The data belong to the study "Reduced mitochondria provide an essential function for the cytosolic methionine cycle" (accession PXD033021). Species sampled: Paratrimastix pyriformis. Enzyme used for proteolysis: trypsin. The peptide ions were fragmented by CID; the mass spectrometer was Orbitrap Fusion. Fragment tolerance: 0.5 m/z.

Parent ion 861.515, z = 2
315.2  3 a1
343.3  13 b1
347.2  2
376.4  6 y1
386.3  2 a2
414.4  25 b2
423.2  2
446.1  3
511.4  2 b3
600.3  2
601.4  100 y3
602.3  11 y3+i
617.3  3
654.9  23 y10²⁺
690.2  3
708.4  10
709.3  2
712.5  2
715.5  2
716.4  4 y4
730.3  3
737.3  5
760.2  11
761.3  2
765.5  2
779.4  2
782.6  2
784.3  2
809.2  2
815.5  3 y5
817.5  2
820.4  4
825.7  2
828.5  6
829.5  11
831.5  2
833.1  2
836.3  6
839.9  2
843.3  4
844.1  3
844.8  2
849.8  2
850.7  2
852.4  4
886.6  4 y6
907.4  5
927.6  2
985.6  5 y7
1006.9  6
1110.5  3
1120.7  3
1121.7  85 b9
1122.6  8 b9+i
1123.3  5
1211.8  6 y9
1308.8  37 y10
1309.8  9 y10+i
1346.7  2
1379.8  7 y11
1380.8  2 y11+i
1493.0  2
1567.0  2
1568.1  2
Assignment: (+229.16)-LAPPEVAVDPQK(+229.16)
Assignment confidence: 99%
Modifications: a TMT 6/10/11-plex tag on the N-terminus and a TMT 6/10/11-plex tag on K12; Molecular formula: C73[13C]8H134N16[15N]2O22; Monoisotopic mass: 1721.0129 Da; Bond coverage: 9 of 11; From protein: GTP-binding nuclear protein (PAPYR_169, A0ABQ8UYU6); Residues: 206-217; Protein's organism: Paratrimastix pyriformis; Neutral mass: 1721.015 Da; Order not fixed by the main ion series: P4-E5, P10-Q11